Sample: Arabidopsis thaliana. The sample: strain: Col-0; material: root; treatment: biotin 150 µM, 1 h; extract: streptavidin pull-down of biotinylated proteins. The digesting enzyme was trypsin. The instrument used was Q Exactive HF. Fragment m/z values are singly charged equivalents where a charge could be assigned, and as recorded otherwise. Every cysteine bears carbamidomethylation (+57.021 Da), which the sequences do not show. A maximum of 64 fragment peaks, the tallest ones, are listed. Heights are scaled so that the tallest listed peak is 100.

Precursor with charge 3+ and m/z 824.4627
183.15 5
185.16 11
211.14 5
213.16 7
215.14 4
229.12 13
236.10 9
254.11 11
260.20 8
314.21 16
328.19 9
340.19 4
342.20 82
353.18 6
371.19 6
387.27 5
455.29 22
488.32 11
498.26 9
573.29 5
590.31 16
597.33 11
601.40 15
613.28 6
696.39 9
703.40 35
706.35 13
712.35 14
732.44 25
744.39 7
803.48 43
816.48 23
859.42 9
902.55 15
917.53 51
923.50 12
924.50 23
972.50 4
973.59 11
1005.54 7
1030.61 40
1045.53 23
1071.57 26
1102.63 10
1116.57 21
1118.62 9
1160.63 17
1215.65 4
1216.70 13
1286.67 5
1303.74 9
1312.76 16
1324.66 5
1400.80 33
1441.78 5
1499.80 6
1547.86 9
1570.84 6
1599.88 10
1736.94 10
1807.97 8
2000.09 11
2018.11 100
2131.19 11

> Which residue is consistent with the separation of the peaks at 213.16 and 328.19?
They sit 115.03 apart, and that matches aspartate (D) (residue mass 115.03).

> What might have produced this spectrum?
LVDPLSAEVFPSSVITLLQSDIK [near certain]

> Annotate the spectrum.
a2 at 185.16, b2 at 213.16, y2 at 260.20, internal VIT at 314.21, b3 at 328.19, internal PSSV at 371.19, internal PLSAE at 498.26, y5-NH3 at 573.29, y5 at 590.31, internal PLSAEV at 597.33, b7 at 696.39, y6 at 703.40, y7 at 816.48, y8 at 917.53, b9 at 924.50, y9 at 1030.61, b10 at 1071.57, y12 at 1303.74, y13 at 1400.80, y14 at 1547.86

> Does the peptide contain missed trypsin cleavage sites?
None were missed.

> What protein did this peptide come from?
Mediator of RNA polymerase II transcription subunit 13 (MED13, F4I096), residues 970 to 992; number of other genes with the same peptide: 4.

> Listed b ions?
b2, b3, b7, b9 and b10.

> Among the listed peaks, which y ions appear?
y2, y5, y6, y7, y8, y9, y12, y13 and y14.